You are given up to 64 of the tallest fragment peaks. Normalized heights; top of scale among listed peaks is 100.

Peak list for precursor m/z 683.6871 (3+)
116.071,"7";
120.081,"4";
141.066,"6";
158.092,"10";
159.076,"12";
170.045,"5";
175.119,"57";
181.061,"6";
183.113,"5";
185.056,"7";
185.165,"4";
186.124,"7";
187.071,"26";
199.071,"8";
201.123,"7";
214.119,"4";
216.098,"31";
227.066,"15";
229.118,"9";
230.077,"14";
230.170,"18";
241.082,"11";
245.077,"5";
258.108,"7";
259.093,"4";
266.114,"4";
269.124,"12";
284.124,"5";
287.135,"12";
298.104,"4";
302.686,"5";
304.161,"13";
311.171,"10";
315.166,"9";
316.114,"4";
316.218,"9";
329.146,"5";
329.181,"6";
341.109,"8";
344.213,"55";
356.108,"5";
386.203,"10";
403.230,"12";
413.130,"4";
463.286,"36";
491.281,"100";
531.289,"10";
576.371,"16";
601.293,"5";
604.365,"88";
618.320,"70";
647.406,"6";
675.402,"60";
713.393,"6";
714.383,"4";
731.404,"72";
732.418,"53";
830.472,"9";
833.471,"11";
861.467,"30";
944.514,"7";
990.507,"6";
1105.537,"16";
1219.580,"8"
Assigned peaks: 120.081 = Imm-F, 158.092 = y1-NH3, 159.076 = internal GE-CO, 175.119 = y1, 183.113 = internal IS-H2O, 186.124 = internal NV-CO, 187.071 = internal GE, 201.123 = internal IS, 214.119 = internal NV, 216.098 = internal SQ, 227.066 = internal ED-H2O, 229.118 = internal VE, 230.077 = internal DN, 230.170 = intact tag, 241.082 = internal EE-H2O, 245.077 = internal ED, 258.108 = internal AGE, 259.093 = internal EE, 287.135 = y2-NH3, 298.104 = internal GEE-H2O, 304.161 = y2, 311.171 = internal ISQ-H2O, 315.166 = internal SQV, 316.114 = internal GEE, 316.218 = a1, 329.146 = internal DNV, 329.181 = internal ISQ, 344.213 = b1, 386.203 = y3-NH3, 403.230 = y3, 463.286 = a2, 491.281 = b2, 531.289 = y4, 576.371 = a3, 601.293 = y5-NH3, 604.365 = b3, 618.320 = y5, 647.406 = a4, 675.402 = b4, 713.393 = y6-H2O, 714.383 = y6-NH3, 731.404 = y6, 732.418 = b5, 830.472 = y7, 833.471 = a6, 861.467 = b6, 944.514 = y8, 990.507 = b7, 1105.537 = b8, 1219.580 = b9
What it could be:
1. [TMT6plex]-NFLAGEEDNVISQVER: confident
Elemental formula: C85[13C]4H142N23[15N]O31
Error: +0.8 ppm
Intensity explained: 92%
Measured neutral mass: 2048.039 Da

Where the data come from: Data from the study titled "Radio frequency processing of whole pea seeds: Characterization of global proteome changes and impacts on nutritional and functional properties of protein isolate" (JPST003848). The sample material stems from Lathyrus oleraceus subsp. oleraceus. The sample: material: seed protein isolate. The digesting enzyme was trypsin. Instrument: Q Exactive, HCD.